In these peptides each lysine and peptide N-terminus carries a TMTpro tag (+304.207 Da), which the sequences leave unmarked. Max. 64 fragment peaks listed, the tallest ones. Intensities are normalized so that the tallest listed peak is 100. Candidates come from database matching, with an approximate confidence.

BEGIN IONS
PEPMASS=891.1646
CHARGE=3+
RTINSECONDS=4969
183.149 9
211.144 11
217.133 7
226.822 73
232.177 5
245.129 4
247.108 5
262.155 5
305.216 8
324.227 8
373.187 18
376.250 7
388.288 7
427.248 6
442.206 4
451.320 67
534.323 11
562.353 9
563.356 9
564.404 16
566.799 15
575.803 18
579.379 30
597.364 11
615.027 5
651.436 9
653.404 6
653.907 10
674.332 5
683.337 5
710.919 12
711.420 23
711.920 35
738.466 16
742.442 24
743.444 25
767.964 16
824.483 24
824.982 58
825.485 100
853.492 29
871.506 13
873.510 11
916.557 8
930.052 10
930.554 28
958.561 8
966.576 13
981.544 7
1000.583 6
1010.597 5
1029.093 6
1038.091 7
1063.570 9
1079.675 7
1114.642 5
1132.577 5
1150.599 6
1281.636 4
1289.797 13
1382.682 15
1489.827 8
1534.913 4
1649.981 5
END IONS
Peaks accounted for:
- 451.320: y1 +K
- 564.404: y2 +I
- 651.436: y3 +S
- 738.466: y4 +S
- 853.492: y5 +D
- 427.248: y5²⁺
- 966.576: y6 +I
- 1079.675: y7 +L
- 1289.797: y9 +PI
- 1063.570: b8
- 1150.599: b9 +S
- 1281.636: b10 +M
- 1382.682: b11 +T
- 1132.577: b9-H2O
- 324.227: int(PIL)
- 305.216: cleaved tag
Leading candidate: LGNGTTTNSMTPILIDSSIK
Posterior probability: 99%
Monoisotopic mass: 2670.4759 Da
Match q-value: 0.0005
Taxon: Bdellovibrio bacteriovorus
Observed mass: 2670.472 Da
Residues whose order the peaks leave open: L1-N8, P12-I13

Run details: This sample is of Bdellovibrio bacteriovorus HD100 origin. Experimental condition: strain: HD100 and K-12 MG1655; material: cell pellet; genotype: wild type; medium: Ca/HEPES buffer. The proteins underwent trypsin digestion. Tandem mass spectra were obtained on Orbitrap Fusion Lumos.